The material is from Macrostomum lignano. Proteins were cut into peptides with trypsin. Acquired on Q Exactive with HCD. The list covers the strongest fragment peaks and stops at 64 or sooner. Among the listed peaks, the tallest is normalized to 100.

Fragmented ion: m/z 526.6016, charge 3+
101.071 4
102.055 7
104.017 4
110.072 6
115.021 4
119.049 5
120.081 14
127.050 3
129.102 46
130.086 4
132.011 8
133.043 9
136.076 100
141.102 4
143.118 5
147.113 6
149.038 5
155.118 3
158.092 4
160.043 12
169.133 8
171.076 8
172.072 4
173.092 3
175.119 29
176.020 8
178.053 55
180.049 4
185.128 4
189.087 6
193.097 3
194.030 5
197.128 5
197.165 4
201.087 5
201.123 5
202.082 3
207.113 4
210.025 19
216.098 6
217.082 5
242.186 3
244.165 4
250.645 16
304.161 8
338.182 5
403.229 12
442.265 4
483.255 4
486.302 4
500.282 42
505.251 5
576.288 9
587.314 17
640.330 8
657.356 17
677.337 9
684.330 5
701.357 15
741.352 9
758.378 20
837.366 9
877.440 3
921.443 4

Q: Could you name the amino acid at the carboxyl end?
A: Arginine, written R.

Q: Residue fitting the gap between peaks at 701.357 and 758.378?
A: The distance between the peaks is 57.021, which fits the residue mass of glycine (G), 57.021.

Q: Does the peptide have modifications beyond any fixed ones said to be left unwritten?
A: No, nothing to report.

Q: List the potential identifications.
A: KIAETNYGNSPVER
Conf.: 99%
Alternatives: n/a

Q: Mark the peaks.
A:
102.055,E immonium
136.076,Y immonium
158.092,y1-NH3
169.133,PV-CO internal
172.072,GN internal
173.092,AE-CO internal
175.119,y1
185.128,IA internal
197.128,PV internal
201.087,AE internal
202.082,NS internal
216.098,TN internal
242.186,b2
250.645,y4++
304.161,y2
403.229,y3
442.265,b4
483.255,y4-NH3
500.282,y4
587.314,y5
640.330,b6-NH3
657.356,b6
684.330,y6-NH3
701.357,y6
741.352,y7-NH3
758.378,y7
877.440,b8
921.443,y8